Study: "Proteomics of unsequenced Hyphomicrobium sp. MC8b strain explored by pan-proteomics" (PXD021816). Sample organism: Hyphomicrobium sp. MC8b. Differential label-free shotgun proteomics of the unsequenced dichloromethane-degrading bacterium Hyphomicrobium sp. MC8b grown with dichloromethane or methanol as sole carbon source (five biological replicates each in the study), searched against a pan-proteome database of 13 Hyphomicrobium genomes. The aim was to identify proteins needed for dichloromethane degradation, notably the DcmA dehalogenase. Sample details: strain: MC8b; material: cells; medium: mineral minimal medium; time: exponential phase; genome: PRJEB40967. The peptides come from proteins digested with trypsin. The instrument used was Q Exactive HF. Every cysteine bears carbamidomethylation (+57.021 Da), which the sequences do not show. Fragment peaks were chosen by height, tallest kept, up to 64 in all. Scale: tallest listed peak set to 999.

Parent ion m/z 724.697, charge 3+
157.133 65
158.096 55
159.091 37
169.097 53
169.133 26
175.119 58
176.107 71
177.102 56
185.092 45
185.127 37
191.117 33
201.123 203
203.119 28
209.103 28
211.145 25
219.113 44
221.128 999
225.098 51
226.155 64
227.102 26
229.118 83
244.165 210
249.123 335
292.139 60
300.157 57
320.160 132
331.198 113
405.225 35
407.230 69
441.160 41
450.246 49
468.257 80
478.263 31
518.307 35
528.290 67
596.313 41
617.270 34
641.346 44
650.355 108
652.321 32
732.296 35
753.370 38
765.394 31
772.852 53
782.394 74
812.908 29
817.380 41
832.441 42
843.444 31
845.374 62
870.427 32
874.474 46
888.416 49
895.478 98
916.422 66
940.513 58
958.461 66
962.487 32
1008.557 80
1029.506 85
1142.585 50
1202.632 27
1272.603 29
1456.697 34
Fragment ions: 221.13 a2; 249.12 b2; 244.17 y2; 201.12 int. LD-CO; 320.16 b3; 331.20 y3; 650.36 y11^2; 895.48 y7; 229.12 int. LD; 1008.56 y8; 468.26 y4; 782.39 y6; 157.13 int. AL-CO; 226.16 y2-H2O; 292.14 int. PGH; 300.16 int. ALD; 225.10 int. HS; 450.25 y4-H2O; 185.09 int. SP; 641.35 y11-H2O^2; 219.11 int. FA; 441.16 int. DLN[Ammonia-loss]D; 596.31 y5; 159.09 imm(W); 185.13 int. AL; 405.23 int. PGHI; 518.31 int. PGHIL; 191.12 int. FA-CO; 870.43 y15^2; 962.49 y17^2; 812.91 y14^2; 1202.63 y10
Sequences that fit: {"TFALDLN[Ammonia-loss]DPGHILWQHSPK": "70%", "other": "30%"}
Neutral mass: 2171.069 Da